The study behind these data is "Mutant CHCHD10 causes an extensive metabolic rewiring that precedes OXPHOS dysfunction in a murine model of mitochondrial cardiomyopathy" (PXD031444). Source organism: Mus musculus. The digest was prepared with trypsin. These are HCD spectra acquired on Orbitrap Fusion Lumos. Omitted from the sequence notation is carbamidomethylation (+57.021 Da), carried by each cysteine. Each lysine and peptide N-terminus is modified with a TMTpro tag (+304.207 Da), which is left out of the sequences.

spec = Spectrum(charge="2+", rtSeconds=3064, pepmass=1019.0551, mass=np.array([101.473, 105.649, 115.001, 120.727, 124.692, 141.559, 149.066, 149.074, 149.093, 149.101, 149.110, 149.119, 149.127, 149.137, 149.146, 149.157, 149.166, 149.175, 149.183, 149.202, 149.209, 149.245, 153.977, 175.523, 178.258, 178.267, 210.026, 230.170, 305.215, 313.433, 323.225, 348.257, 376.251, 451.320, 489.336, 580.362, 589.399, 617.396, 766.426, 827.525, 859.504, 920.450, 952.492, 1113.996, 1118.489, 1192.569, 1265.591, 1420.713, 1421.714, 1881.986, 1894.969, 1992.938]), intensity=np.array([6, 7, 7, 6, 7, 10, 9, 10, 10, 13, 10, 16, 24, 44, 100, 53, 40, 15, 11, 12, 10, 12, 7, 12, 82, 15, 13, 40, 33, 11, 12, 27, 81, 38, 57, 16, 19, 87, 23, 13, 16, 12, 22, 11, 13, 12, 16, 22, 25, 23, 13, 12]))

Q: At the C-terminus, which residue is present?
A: K, that is, lysine.

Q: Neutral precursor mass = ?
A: 2036.096 Da, the result of (m/z minus 1.00728) times 2.

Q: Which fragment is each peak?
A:
y1 +K	451.320
y2 +E	580.362
y4 +GE	766.426
y6 +GE	952.492
y10	1420.713
b1 +A	376.251
b2 +L	489.336
b3 +Q	617.396
b5 +PL	827.525
y8-H2O	1192.569
a1	348.257
a3	589.399
cleaved tag	305.215
y10 13C	1421.714

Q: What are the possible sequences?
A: ALQPLEEGEGEEK (99%)

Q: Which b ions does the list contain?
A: b1, b2, b3 and b5.

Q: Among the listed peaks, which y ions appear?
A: y1, y2, y4, y6 and y10.

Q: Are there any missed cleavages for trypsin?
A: Missed cleavages: none.

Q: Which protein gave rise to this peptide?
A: Major vault protein (Mvp, Q9EQK5), residues 336 to 348.